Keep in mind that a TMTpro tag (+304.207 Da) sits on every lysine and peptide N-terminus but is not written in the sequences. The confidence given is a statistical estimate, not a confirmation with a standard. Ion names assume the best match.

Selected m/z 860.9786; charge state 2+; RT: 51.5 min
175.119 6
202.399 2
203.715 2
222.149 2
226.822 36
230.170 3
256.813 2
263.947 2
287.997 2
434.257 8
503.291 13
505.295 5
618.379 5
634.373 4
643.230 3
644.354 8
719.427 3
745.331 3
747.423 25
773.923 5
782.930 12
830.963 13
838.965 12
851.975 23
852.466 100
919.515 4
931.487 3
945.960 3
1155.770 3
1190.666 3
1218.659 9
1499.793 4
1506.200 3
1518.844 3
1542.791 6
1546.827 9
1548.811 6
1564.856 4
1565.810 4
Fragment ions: [(175.119, "y1"), (503.291, "y5"), (931.487, "y9"), (644.354, "y12++"), (434.257, "b1"), (634.373, "b3"), (919.515, "b5"), (1218.659, "b8"), (1546.827, "b12"), (773.923, "b12++"), (1190.666, "a8"), (1518.844, "a12"), (851.975, "p-H2O++"), (852.466, "p-NH3++")]
ID: ETVREGLEGISAR
Estimated probability: 98%
Modified residues: only the fixed ones
Matched intensity: 55%
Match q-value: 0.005
Taxon: Bdellovibrio bacteriovorus
Neutral mass: 1719.943 Da

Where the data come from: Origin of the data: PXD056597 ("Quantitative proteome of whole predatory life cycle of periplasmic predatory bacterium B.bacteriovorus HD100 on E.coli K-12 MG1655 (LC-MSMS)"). Organism: Bdellovibrio bacteriovorus HD100. Recorded for this sample: strain: HD100 and K-12 MG1655; material: cell pellet; genotype: wild type; medium: Ca/HEPES buffer. The enzyme used for digestion was trypsin. Data acquired on Orbitrap Fusion Lumos.